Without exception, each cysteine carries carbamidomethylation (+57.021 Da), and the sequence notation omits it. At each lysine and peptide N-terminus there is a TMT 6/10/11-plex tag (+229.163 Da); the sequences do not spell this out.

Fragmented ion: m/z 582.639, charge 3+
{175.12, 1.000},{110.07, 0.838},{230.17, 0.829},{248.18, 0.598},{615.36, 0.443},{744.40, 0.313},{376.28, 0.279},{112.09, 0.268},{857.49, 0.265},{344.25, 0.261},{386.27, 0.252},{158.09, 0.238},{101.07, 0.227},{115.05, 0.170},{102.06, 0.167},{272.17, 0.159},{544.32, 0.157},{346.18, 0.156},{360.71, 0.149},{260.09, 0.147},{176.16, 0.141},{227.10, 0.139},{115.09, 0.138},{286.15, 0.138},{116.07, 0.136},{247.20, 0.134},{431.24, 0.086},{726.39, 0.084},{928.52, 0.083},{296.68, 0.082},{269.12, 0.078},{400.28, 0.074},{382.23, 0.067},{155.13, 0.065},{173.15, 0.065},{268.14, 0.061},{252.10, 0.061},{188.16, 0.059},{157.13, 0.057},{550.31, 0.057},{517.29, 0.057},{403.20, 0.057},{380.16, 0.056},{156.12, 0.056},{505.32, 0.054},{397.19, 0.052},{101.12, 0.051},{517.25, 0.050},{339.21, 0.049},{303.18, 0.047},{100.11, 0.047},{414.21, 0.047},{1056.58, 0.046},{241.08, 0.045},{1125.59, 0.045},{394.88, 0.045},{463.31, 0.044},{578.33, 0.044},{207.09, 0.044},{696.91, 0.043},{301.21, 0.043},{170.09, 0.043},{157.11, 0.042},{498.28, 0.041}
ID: RHS(+79.97)QALEALQQR
Estimated probability: 99%
PTMs: phosphorylation on S3 | Molecular formula: C67[13C]4H122N24[15N]O24P | Calculated mass: 1744.8937 Da | Protein match: Pericentrin (PCNT, O95613) | Residues: 1812-1823 | Neutral mass: 1744.895 Da | Order taken from the database: H2-S3
Peak identities:
175.12 y1
303.18 y2
431.24 y3
544.32 y4
615.36 y5
744.40 y6
857.49 y7
928.52 y8
1056.58 y9
386.27 b1
157.11 y1-18
158.09 y1-17
286.15 y2-17
414.21 y3-17
726.39 y6-18
505.32 b2-18
296.68 b3-98^2
360.71 b4-98^2
517.29 b7-98^2
101.07 immonium Q
102.06 immonium E
110.07 immonium H
112.09 immonium R-17
230.17 cleaved tag

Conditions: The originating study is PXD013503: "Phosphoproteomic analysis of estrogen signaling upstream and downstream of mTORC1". Sample from Homo sapiens. Sample conditions: strain: MCF-7; material: cells; mixed conditions: estrogen; estrogen plus rapamycin. For these measurements the instrument was Q Exactive.